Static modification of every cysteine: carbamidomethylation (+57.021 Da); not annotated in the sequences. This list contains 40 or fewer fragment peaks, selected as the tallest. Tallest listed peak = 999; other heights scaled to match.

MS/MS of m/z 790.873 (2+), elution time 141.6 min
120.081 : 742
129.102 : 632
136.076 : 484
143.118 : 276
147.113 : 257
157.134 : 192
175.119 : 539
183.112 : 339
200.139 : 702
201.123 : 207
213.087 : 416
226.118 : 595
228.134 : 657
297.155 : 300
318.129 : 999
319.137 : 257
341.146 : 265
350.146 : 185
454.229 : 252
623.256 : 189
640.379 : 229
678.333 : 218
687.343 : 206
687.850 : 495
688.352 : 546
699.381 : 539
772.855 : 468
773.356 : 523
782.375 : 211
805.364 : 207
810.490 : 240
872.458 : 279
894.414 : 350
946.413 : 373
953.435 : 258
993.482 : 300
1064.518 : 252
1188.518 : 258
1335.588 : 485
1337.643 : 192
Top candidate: [Gln->pyro-Glu]-QTCHISIAVAAQPDS
Assignment confidence: 0.90
Mods: cyclisation to pyroglutamate on the N-terminus | Formula: C66H105N19O24S | Calculated mass: 1579.7301 Da
Annotation:
318.129: y3
213.087: b2
623.256: b5
894.414: b8
993.482: b9
1064.518: b10
805.364: b7-H2O

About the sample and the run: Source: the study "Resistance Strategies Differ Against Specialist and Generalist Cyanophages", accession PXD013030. Experimental condition: organism: Synechococcus; treatment: cyanophage infection. Protease for the digest: trypsin. Which instrument and fragmentation? Q Exactive and HCD.